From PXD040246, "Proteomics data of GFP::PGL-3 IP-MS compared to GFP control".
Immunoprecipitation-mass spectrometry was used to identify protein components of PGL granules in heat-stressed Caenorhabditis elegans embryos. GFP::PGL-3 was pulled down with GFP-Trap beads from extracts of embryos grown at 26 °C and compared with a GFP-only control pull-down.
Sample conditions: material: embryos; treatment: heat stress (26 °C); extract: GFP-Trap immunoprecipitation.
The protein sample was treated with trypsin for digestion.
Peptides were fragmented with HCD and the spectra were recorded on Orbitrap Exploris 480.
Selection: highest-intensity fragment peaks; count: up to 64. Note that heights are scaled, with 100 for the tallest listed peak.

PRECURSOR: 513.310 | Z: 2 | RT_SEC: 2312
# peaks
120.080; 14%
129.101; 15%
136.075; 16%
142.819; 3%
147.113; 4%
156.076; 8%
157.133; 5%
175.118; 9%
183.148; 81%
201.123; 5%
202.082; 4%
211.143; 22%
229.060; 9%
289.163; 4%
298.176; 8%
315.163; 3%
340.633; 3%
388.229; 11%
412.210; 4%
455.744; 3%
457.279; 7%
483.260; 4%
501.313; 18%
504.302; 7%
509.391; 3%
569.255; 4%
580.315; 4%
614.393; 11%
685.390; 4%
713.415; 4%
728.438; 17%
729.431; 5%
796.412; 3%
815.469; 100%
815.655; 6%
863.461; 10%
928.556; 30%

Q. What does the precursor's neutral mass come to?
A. 1024.605 Da, calculated as (m/z − 1.00728) × 2.

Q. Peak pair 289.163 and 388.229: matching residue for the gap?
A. Observed 99.066, residue mass 99.068, matched to valine (V).

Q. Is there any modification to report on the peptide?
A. No, there is none to report.

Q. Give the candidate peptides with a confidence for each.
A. PLSNLLVNR
Chance of being right: 99%

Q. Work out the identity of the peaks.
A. 175.118 is y1, 183.148 is a2, 201.123 is internal-LS, 202.082 is internal-SN, 211.143 is b2, 289.163 is y2, 298.176 is b3, 315.163 is internal-LSN, 388.229 is y3, 501.313 is y4, 504.302 is precursor-H2O^2+, 614.393 is y5, 728.438 is y6, 815.469 is y7, 928.556 is y8